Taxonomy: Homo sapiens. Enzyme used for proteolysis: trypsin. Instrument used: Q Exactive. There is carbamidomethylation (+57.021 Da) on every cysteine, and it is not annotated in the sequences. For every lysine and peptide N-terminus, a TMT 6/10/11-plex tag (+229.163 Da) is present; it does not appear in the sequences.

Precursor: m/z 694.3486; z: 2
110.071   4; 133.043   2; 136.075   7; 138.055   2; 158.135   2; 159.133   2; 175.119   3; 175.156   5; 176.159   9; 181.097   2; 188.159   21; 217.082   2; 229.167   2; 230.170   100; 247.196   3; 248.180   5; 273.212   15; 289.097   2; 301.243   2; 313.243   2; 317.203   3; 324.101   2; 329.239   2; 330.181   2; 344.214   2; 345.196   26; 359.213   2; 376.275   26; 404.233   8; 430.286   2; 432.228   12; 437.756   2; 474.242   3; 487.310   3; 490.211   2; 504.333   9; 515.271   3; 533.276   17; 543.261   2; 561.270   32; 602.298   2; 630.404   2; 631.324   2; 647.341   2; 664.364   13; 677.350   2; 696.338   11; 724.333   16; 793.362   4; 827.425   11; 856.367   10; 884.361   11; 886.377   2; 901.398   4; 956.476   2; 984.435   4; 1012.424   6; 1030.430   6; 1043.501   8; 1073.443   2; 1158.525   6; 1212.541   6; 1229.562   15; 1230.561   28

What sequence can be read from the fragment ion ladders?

From precursor m/z 694.3486 and charge 2+, the neutral mass comes to 1386.683 Da.

y ions read from the C-terminal end; the starting point is water plus a proton (19.018):
y1 376.275: +357.257 = K(+229.16)
y2 504.333: +128.058 = Q
y3 664.364: +160.031 = C(+57.02)
y4 827.425: +163.061 = Y
y5 956.476: +129.051 = E
y6 1043.501: +87.025 = S
From the end of the y ladder to the whole peptide (MH+): 344.19 = D with the terminal +229.16

The b-ion series, read from the N-terminus, with a start of 1.007 (one proton):
b1 345.196: +344.189 = D with the terminal +229.16
b2 432.228: +87.032 = S
b3 561.270: +129.042 = E
b4 724.333: +163.063 = Y
b5 884.361: +160.028 = C(+57.02)
b6 1012.424: +128.063 = Q
MH+ less water exceeds the last b ion by 357.26, corresponding to K(+229.16)

Peptide match DSEYCQK; calc. mass 1386.686 Da.

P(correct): 0.99
Fragment matches:
immonium C(cam) 133.043
immonium Y 136.075
internal-SE 217.082
whole tag 230.170
internal-CQ 289.097
a1 317.203
internal-YC 324.101
b1 345.196
y1 376.275
a2 404.233
b2 432.228
y2-NH3 487.310
y2 504.333
a3 533.276
b3-H2O 543.261
b3 561.270
y3-NH3 647.341
y3 664.364
a4 696.338
b4 724.333
y4 827.425
a5 856.367
b5 884.361
y5 956.476
b6 1012.424
y6 1043.501